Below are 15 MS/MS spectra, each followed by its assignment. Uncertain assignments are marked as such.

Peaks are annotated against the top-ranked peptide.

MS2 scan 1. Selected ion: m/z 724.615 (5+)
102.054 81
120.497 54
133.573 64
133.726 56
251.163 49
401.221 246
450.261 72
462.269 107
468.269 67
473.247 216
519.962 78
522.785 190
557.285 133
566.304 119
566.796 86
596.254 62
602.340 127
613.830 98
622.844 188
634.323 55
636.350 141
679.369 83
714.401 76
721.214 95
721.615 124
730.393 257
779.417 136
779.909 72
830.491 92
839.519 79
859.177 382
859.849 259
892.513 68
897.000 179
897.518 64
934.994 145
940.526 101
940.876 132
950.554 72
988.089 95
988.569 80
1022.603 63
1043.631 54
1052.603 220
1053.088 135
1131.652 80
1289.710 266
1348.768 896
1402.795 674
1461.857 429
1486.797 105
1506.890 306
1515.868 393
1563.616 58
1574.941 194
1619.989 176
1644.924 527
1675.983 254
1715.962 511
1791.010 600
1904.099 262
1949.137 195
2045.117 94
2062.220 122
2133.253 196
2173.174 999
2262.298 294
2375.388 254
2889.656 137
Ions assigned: no assignments
Likeliest peptide: no reliable match
Observed mass: 3618.039 Da

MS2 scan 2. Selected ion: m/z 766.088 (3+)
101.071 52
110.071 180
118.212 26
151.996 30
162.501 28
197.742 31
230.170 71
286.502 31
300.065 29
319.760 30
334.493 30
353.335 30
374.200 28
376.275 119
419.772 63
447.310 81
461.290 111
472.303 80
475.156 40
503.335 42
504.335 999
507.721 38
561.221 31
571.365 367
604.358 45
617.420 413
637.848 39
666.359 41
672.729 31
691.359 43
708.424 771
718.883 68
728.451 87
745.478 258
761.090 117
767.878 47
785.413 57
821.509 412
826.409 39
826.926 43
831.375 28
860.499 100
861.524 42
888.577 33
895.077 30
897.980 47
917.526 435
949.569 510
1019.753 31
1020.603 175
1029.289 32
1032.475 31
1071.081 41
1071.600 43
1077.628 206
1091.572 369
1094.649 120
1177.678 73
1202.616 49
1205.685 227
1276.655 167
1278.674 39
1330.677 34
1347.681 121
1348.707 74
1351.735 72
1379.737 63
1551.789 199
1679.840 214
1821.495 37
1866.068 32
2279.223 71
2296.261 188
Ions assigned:
101.07 → immonium Q
110.07 → immonium H
230.17 → tag ion
376.28 → y1+
447.31 → y2+
504.34 → y3+
571.37 → b3+
617.42 → y4+
708.42 → b4+
718.88 → b11++
728.45 → y5-NH3+
745.48 → y5+
767.88 → b12-NH3++
821.51 → b5+
860.50 → y6+
917.53 → y7+
949.57 → b6+
1020.60 → b7+
1077.63 → b8+
1091.57 → y8+
1202.62 → y9-NH3+
1205.69 → b9+
1276.66 → y10+
1330.68 → y11-NH3+
1347.68 → y11+
1351.74 → a10+
1379.74 → b10+
1551.79 → b12+
1679.84 → b13+
2296.26 → precursor+
Likeliest peptide: (+229.16)-EIVHIQAGQC(+71.04)GN(+0.98)QIGAK(+229.16) (toss-up, 50%) or (+229.16)-EIVHLQAGQC(+71.04)GN(+0.98)QIGAK(+229.16) (toss-up, 50%)
The sequence fits with Ile and with Leu.
Observed mass: 2295.242 Da

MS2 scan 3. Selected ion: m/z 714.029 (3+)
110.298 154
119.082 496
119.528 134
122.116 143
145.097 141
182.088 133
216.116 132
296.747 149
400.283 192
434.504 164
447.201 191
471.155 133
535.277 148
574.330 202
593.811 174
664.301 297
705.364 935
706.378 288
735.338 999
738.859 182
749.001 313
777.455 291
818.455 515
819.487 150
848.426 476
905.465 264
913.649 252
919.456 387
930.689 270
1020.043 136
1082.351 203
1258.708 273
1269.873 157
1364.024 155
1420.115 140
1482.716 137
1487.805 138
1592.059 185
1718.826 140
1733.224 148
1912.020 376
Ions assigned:
400.28 → b2+
447.20 → y3-NH3+
574.33 → b3+
664.30 → y5+
705.36 → b4+
735.34 → y6+
818.46 → b5+
848.43 → y7+
905.47 → b6+
919.46 → y8+
Likeliest peptide: (+229.16)-AVC(+71.04)MLSNTTAIAEAW(+31.99)AR (very likely, 85%)
Chemical formula: C88[13C]4H151N24[15N]O29S2; Intensity explained: 42%; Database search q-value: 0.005; Observed mass: 2139.065 Da

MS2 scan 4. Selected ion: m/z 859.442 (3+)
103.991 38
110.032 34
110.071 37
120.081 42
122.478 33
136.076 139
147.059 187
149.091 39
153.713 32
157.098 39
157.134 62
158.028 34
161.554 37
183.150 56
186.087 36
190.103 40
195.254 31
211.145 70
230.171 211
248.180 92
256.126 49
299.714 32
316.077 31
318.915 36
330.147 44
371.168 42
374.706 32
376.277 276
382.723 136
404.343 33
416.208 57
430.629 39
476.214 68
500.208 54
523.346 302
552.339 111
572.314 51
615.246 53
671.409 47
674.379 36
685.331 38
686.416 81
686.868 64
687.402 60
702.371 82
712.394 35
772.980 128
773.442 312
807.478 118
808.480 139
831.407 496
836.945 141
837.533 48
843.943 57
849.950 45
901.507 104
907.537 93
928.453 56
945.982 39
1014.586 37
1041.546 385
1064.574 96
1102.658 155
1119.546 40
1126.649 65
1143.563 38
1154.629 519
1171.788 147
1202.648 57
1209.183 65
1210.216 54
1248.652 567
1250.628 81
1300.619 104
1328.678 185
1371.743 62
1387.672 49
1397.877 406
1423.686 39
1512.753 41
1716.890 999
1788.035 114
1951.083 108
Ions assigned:
120.08 → immonium F
136.08 → immonium Y
230.17 → tag ion
376.28 → y1+
476.21 → int PSYQ
523.35 → y2+
686.42 → y3+
702.37 → b4+
773.44 → y4+
831.41 → b5+
901.51 → y5+
928.45 → b6+
1041.55 → b7+
1064.57 → y6+
1154.63 → b8+
1248.65 → y8+
1328.68 → b9+
1512.75 → b11+
Likeliest peptide: (+229.16)-SQ(+0.98)QQEPLLC(+71.04)PSYQSYFK(+229.16) (toss-up, 40%) or (+229.16)-SQQQ(+0.98)EPLLC(+71.04)PSYQSYFK(+229.16) (long shot, 30%) or (+229.16)-SQQ(+0.98)QEPLLC(+71.04)PSYQSYFK(+229.16) (long shot, 25%)
The fragments leave the site open.
Observed mass: 2575.304 Da

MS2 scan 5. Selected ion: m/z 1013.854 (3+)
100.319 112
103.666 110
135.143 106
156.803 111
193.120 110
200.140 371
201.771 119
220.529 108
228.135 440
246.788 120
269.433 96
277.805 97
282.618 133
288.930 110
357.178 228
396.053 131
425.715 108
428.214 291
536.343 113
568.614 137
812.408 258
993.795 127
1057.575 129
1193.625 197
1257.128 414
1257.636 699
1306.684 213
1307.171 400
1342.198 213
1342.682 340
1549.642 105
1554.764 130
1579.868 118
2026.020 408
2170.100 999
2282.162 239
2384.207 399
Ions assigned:
200.14 → a2+
228.14 → b2+
357.18 → b3+
428.21 → b4+
812.41 → y12++
1257.13 → y21++
1257.64 → y21++ isotope
1306.68 → y22++
1342.20 → y23++
2026.02 → y16+
2170.10 → y18+
2384.21 → y20+
Likeliest peptide: NLEAVETLGSTSTIC(+71.04)SDK(+229.16)TGTLTQNR (very likely, 90%)
Chemical formula: C122[13C]4H216N35[15N]O48S; Intensity explained: 58%; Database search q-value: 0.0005; Observed mass: 3038.540 Da

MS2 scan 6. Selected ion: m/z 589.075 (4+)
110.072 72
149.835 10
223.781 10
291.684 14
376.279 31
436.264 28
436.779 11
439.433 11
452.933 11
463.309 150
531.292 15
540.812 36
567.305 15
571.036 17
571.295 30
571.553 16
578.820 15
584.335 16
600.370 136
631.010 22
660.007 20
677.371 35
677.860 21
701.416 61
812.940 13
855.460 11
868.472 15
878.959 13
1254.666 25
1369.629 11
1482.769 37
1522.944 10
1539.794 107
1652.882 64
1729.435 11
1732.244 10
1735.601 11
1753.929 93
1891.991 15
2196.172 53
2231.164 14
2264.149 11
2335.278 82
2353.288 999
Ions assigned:
110.07 → immonium H
291.68 → y3-H2O++
376.28 → y1+
436.26 → y6++
463.31 → y2+
540.81 → b5++
600.37 → y3+
631.01 → b12+++
660.01 → b13+++
677.37 → b7++
701.42 → y4+
868.47 → b11-H2O++
1254.67 → b6+
1482.77 → b8+
1539.79 → b9+
1652.88 → b10+
1753.93 → b11+
2353.29 → precursor+
Likeliest peptide: (+229.16)-K(+229.16)YNTDC(+71.04)VQ(+0.98)GLTHSK(+229.16) (very likely, 95%)
Chemical formula: C94[13C]12H172N23[15N]3O31S; Intensity explained: 81%; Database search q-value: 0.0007; Taxon: Mus musculus; Observed mass: 2352.271 Da

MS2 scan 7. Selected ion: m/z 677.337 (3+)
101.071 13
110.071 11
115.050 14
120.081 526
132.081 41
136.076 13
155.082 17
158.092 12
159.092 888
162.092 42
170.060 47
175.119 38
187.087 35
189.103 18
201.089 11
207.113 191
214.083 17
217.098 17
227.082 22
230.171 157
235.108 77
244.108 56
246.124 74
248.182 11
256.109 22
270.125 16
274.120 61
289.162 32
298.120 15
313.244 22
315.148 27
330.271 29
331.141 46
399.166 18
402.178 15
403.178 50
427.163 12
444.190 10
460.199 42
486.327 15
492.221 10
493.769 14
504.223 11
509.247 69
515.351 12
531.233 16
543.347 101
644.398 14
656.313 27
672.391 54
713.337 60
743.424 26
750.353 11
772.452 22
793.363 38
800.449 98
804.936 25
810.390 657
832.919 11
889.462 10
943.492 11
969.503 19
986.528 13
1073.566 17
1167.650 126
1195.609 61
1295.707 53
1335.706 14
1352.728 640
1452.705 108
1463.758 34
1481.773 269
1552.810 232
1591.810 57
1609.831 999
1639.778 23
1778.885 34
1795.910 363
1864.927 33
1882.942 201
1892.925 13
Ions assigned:
101.07 → immonium Q
115.05 → int GG
120.08 → immonium F
136.08 → immonium Y
155.08 → int PG
158.09 → y1-NH3+
159.09 → immonium W
175.12 → y1+
201.09 → int AE
207.11 → a2+
217.10 → b2-H2O+
230.17 → tag ion
235.11 → b2+
244.11 → int WG
246.12 → int SW-CO
256.11 → int SW-H2O
274.12 → int SW
289.16 → y3+
315.15 → int WGA
331.14 → int SWG
402.18 → int SWGA
403.18 → b3-H2O+
444.19 → int WGAE
460.20 → b4-H2O+
486.33 → int QK(+229.16)
492.22 → y5-NH3+
509.25 → y5+
531.23 → b5-H2O+
543.35 → int GQK(+229.16)
656.31 → y6+
672.39 → int EGQK(+229.16)
713.34 → y7+
793.36 → y8-NH3+
810.39 → y8+
889.46 → y15-H2O++
1167.65 → y9+
1295.71 → y10+
1335.71 → y11-NH3+
1352.73 → y11+
1463.76 → y12-H2O+
1481.77 → y12+
1552.81 → y13+
1591.81 → y14-H2O+
1609.83 → y14+
1778.89 → y15-NH3+
1795.91 → y15+
1864.93 → y16-H2O+
1882.94 → y16+
Likeliest peptide: FSWGAEGQK(+229.16)PGFGYGGR (very likely, 90%)
Chemical formula: C91[13C]4H133N24[15N]O25; Intensity explained: 88%; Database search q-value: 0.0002; Observed mass: 2028.989 Da

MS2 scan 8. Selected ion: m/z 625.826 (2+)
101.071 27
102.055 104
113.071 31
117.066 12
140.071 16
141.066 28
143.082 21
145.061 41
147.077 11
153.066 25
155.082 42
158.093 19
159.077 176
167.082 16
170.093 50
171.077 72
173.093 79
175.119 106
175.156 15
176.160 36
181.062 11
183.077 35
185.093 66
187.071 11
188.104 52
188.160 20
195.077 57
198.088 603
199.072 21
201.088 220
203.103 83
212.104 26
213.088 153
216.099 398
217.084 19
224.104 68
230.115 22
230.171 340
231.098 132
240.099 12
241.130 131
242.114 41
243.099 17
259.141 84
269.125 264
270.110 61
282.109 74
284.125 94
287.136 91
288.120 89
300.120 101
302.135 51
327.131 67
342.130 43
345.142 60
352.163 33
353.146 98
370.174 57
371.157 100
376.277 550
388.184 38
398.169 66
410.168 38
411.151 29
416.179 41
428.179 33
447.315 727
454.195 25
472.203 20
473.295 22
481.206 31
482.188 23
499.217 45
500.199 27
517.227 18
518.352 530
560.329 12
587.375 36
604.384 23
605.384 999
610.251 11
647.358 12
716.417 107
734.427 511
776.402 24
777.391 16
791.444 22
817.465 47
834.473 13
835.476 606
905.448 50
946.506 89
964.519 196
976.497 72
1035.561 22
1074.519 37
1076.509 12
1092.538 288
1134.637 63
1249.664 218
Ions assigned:
101.07 → a2+
102.06 → immonium E
117.07 → int GS-CO
141.07 → int SA-H2O
143.08 → int AA
145.06 → int GS
159.08 → int SA
173.09 → int AE-CO
183.08 → int AE-H2O
188.10 → a3+
198.09 → b3-H2O+
199.07 → int ES-H2O
201.09 → int AE
203.10 → int ET-CO
212.10 → int SAA-H2O
213.09 → int ET-H2O
216.10 → b3+
217.08 → int ES
230.12 → int SAA
230.17 → tag ion
231.10 → int ET
259.14 → a4+
269.13 → b4-H2O+
270.11 → int SAE-H2O
284.13 → int AET-H2O
287.14 → b4+
288.12 → int SAE
302.14 → int AET
345.14 → int GSAE
376.28 → y1+
388.18 → a5+
398.17 → b5-H2O+
416.18 → b5+
447.32 → y2+
499.22 → b6-H2O+
517.23 → b6+
518.35 → y3+
587.38 → y4-H2O+
605.38 → y4+
716.42 → y5-H2O+
734.43 → y5+
817.47 → y6-H2O+
835.48 → y6+
946.51 → y7-H2O+
964.52 → y7+
1035.56 → y8+
Likeliest peptide: AGSAETESAAK(+229.16) (near certain, 99%)
Chemical formula: C48[13C]4H88N13[15N]O21; Intensity explained: 76%; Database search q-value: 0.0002; Taxon: Mus musculus; Observed mass: 1249.637 Da

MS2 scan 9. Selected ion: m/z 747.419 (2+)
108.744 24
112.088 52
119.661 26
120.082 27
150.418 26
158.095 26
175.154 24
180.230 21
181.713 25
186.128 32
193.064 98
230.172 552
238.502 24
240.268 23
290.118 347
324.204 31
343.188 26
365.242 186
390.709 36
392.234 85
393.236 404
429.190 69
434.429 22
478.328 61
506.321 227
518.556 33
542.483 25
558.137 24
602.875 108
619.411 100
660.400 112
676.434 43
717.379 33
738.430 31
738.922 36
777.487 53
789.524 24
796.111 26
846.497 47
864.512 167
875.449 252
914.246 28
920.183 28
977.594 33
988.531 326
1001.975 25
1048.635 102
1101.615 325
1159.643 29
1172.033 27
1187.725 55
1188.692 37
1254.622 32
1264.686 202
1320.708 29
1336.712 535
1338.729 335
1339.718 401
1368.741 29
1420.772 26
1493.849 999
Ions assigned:
112.09 → immonium R-NH3
193.06 → y1+
230.17 → tag ion
290.12 → y2+
365.24 → a1+
393.24 → b1+
429.19 → y3-NH3+
478.33 → a2+
506.32 → b2+
602.88 → b9++
619.41 → b3+
676.43 → b4+
717.38 → y6+
738.43 → precursor-H2O++
738.92 → precursor-NH3++
777.49 → b5+
846.50 → b6-H2O+
864.51 → b6+
875.45 → y8+
977.59 → b7+
988.53 → y9+
1048.64 → b8+
1101.62 → y10+
1187.73 → b9-NH3+
1493.85 → precursor+
Likeliest peptide: (+229.16)-YLLGTSLARPC(+71.04) (near certain, 99%)
Chemical formula: C64[13C]4H113N16[15N]O18S; Intensity explained: 65%; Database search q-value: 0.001; Taxon: Mus musculus; Observed mass: 1492.823 Da

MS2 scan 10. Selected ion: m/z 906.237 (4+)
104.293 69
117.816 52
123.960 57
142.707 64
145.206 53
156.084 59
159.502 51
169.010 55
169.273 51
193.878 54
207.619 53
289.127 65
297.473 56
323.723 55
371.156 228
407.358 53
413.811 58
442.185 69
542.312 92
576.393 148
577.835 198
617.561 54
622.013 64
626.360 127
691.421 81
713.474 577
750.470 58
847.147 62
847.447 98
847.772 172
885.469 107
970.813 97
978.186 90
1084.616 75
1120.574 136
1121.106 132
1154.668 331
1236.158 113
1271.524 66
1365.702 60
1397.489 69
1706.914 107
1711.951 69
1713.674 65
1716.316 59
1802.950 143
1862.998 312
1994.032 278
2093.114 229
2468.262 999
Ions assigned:
371.16 → int PSAD
576.39 → y3+
691.42 → y4+
713.47 → b5+
1120.57 → y15++
1154.67 → b10+
1706.91 → y10+
1863.00 → y12+
1994.03 → y13+
2093.11 → y14+
2468.26 → y17+
Likeliest peptide: (+229.16)-VIISAPSADAPMFVMGVNHEK(+229.16)YDN(+0.98)SLK(+229.16) (very likely, 85%)
Chemical formula: C154[13C]12H264N35[15N]3O47S2; Intensity explained: 53%; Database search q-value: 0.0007; Observed mass: 3620.919 Da

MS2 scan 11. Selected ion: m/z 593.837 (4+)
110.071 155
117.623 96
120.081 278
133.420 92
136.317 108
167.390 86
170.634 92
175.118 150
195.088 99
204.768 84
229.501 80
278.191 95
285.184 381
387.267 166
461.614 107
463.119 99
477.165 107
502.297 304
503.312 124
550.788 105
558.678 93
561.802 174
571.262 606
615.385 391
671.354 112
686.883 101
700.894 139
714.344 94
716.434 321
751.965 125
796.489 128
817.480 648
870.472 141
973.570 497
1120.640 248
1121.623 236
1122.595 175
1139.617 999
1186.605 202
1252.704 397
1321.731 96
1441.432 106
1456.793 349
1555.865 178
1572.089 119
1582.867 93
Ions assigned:
110.07 → immonium H
120.08 → immonium F
175.12 → y1+
195.09 → b2+
387.27 → y3+
502.30 → y4+
561.80 → b8-NH3++
571.26 → b5+
615.39 → y5+
716.43 → y6+
817.48 → y7+
870.47 → b14-H2O++
973.57 → y9+
1120.64 → y10+
1122.60 → b8-NH3+
1139.62 → b8+
1252.70 → b9+
1456.79 → b11+
1555.87 → b12+
Likeliest peptide: HGVYNPNK(+229.16)IFGVTTLDIVR (near certain, 99%)
Chemical formula: C106[13C]4H175N28[15N]O29; Intensity explained: 66%; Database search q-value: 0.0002; Taxon: Mus musculus; Observed mass: 2371.319 Da

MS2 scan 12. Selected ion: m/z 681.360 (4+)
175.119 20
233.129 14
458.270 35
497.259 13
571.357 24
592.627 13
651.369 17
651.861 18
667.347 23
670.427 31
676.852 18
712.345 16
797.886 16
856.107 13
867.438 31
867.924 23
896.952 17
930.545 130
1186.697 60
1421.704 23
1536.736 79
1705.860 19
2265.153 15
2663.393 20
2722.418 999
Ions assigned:
175.12 → y1+
458.27 → y4+
571.36 → y5+
651.37 → y11++
670.43 → y6+
676.85 → precursor-H2O++++
896.95 → b14++
930.55 → y8+
1421.70 → b11+
2265.15 → b18+
2722.42 → precursor+
Likeliest peptide: (+229.16)-MNLGVGAYRDDNGK(+72.02)PYVLPSVR (long shot, 35%)
Observed mass: 2721.411 Da

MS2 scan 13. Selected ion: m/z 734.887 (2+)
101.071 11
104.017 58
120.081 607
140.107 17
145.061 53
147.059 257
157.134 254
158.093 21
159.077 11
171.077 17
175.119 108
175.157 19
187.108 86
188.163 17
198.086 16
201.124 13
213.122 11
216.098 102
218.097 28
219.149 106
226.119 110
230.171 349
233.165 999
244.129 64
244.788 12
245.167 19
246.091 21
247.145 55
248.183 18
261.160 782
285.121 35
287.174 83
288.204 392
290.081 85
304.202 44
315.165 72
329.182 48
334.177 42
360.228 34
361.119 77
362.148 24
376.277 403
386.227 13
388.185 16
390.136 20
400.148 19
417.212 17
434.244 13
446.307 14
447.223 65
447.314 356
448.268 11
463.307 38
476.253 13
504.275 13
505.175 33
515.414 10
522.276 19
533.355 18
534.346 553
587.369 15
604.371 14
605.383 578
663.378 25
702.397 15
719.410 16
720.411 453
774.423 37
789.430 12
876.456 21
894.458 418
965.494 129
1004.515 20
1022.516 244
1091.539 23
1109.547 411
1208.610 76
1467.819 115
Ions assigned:
120.08 → immonium F
145.06 → int SG
159.08 → int AS
187.11 → int VS
198.09 → int SGA-H2O
216.10 → int SGA
218.10 → int AC(+71.04)-CO
219.15 → int FV-CO
226.12 → int VSG-H2O
230.17 → tag ion
233.17 → a2+
244.13 → int VSG
246.09 → int AC(+71.04)
247.15 → int FV
261.16 → b2+
290.08 → int C(+71.04)D
315.17 → int VSGA
334.18 → int FVS
360.23 → b3+
361.12 → int AC(+71.04)D
376.28 → y1+
447.31 → y2+
534.35 → y3+
587.37 → y4-H2O+
605.38 → y4+
702.40 → y5-H2O+
720.41 → y5+
894.46 → y6+
965.49 → y7+
1022.52 → y8+
1091.54 → y9-H2O+
1109.55 → y9+
1208.61 → y10+
Likeliest peptide: LFVSGAC(+71.04)DASAK(+229.16) (near certain, 99%)
Chemical formula: C61[13C]4H106N15[15N]O20S; Intensity explained: 78%; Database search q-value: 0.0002; Taxon: Mus musculus; Observed mass: 1467.759 Da

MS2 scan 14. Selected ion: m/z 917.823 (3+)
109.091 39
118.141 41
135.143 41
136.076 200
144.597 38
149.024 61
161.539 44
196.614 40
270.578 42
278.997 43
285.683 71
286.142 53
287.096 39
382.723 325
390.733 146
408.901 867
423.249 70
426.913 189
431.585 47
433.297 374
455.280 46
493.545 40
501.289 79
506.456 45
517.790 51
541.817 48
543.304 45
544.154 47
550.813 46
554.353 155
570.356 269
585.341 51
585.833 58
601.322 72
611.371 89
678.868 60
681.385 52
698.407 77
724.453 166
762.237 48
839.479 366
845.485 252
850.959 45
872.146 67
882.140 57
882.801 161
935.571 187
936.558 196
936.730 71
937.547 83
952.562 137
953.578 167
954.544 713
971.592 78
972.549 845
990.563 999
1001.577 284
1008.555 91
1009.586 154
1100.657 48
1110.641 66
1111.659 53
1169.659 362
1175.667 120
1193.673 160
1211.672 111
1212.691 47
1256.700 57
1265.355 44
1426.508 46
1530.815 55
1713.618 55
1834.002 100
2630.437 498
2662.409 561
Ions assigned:
136.08 → immonium Y
285.68 → y3++
423.25 → y5++
433.30 → y2+
455.28 → b3+
501.29 → y7++
550.81 → y8++
570.36 → y3+
681.39 → y4-NH3+
698.41 → y4+
845.49 → y5+
1001.58 → y7+
1100.66 → y8+
Likeliest peptide: (+229.16)-GPAIGIDLGTTYSC(+71.04)VGVFQHGK(+229.16) selected as M+2 (toss-up, 60%)
Observed mass: 2750.447 Da (M+2 peak)

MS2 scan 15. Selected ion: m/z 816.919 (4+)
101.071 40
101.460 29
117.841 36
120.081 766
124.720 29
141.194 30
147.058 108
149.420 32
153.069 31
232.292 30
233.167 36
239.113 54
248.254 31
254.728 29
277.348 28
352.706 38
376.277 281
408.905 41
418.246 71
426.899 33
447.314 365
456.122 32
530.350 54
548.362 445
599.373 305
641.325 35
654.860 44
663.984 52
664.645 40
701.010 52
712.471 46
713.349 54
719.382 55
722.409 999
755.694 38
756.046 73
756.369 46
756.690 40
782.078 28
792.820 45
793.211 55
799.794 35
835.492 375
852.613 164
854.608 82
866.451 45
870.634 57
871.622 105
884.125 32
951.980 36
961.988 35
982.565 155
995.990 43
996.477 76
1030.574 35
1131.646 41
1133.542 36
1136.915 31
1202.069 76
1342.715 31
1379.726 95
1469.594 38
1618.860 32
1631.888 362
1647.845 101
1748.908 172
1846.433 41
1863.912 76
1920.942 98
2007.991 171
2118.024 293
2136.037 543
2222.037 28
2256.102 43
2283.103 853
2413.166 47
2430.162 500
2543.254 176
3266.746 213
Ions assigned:
101.07 → immonium Q
120.08 → immonium F
352.71 → y4-H2O++
376.28 → y1+
418.25 → y5++
447.31 → y2+
530.35 → y3-H2O+
548.36 → y3+
654.86 → b11++
722.41 → y4+
835.49 → y5+
866.45 → b16-NH3++
951.98 → b18-H2O++
982.57 → y6+
995.99 → b19-NH3++
1133.54 → b21-NH3++
1379.73 → b12+
1647.85 → b15+
1748.91 → b16+
1863.91 → b17+
1920.94 → b18+
2007.99 → b19+
2118.02 → b20-H2O+
2136.04 → b20+
2256.10 → y19-NH3+
2283.10 → b21+
2413.17 → b22-NH3+
2430.16 → b22+
2543.25 → b23+
Likeliest peptide: (+229.16)-HTGPGILSMANAGPNTN(+0.98)GSQFFIC(+71.04)TAK(+229.16) (very likely, 90%)
Chemical formula: C137[13C]8H228N36[15N]2O43S2; Intensity explained: 69%; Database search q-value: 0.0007; Taxon: Mus musculus; Observed mass: 3263.647 Da

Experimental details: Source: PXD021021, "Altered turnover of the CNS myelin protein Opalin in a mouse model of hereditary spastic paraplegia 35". The sample material stems from Mus musculus. Enzymatic digestion was performed using trypsin. Instrument = LTQ Orbitrap Velos. Peaks come from MaxQuant's processed lists, in which most multiply charged fragments are given as 1+.